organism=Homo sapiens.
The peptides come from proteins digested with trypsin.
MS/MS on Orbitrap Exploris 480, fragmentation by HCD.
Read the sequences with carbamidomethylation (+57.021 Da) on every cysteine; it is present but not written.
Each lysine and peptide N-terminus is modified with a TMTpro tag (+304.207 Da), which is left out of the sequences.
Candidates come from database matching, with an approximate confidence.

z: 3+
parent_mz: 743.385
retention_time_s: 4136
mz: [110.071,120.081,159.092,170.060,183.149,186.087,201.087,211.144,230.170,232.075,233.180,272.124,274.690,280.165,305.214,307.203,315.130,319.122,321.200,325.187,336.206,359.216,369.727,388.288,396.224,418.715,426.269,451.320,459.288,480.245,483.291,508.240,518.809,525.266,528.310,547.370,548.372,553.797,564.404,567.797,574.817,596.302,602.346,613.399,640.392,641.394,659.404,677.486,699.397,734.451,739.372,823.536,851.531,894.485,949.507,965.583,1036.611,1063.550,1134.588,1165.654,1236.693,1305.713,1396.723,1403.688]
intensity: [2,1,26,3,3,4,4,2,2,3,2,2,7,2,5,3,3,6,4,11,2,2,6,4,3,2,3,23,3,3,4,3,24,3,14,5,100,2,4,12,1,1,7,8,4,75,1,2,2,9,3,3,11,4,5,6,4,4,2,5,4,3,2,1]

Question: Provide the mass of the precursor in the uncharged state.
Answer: 2227.133 Da, calculated as (m/z − 1.00728) × 3.

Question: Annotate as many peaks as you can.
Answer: 451.32 -> y1 +K | 548.37 -> y2 +P | 274.69 -> y2 2+ | 734.45 -> y3 +W | 894.49 -> y4 +C | 459.29 -> b2 +PG | 739.37 -> b4 +S[Phospho]L | 949.51 -> b6 +PL | 1063.55 -> b7 +N | 1134.59 -> b8 +A | 359.22 -> y3-NH3 2+ | 528.31 -> b3-H3PO4 | 641.39 -> b4-H3PO4 | 851.53 -> b6-H3PO4 | 965.58 -> b7-H3PO4 | 1036.61 -> b8-H3PO4 | 1165.65 -> b9-H3PO4 | 1236.69 -> b10-H3PO4 | 1396.72 -> b11-H3PO4 | 183.15 -> internal LP-CO | 186.09 -> internal NA | 201.09 -> internal AE | 211.14 -> internal LP | 232.08 -> internal AC | 272.12 -> internal AEA | 315.13 -> internal NAE | 325.19 -> internal PLN | 396.22 -> internal PLNA | 525.27 -> internal PLNAE | 596.30 -> internal PLNAEA | 159.09 -> immonium W | 305.21 -> intact tag

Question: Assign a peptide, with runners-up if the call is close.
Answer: PGS[Phospho]LPLNAEACWPK
ID confidence: 0.99

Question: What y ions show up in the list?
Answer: y1, y2, y3 and y4.

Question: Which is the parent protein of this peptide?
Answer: Hydroxymethylglutaryl-CoA synthase, cytoplasmic (HMGCS1, Q01581), residues 2 to 15.

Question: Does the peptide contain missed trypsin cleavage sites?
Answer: There are none.

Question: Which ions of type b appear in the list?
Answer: b2, b4, b6, b7 and b8.